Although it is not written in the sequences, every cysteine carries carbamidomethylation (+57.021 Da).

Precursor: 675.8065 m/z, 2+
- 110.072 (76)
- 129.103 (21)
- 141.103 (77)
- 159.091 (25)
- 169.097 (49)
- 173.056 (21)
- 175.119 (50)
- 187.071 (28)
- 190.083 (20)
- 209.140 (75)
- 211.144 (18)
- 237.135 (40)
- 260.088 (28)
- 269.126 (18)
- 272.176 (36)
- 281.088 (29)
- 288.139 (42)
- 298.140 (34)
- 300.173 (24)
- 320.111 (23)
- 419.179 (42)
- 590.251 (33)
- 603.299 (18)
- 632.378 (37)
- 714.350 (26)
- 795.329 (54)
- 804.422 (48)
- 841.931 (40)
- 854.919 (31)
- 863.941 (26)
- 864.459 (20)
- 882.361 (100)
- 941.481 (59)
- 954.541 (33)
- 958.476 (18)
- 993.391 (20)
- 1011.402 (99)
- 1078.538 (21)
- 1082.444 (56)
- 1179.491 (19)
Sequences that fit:
  VGMMVLAGEGESNG (60%)
  something else (40%)
Neutral mass: 1349.598 Da
Fragment matches: 129.103 -> a2; 173.056 -> y2-NH3; 190.083 -> y2; 260.088 -> y3-NH3; 288.139 -> b3; 419.179 -> b4

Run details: Species: Moorella thermoacetica ATCC 39073. The sample: strain: ATCC 39073. Protein digestion was performed with trypsin. For these measurements the instrument was Orbitrap Fusion Lumos and fragmentation was done by HCD.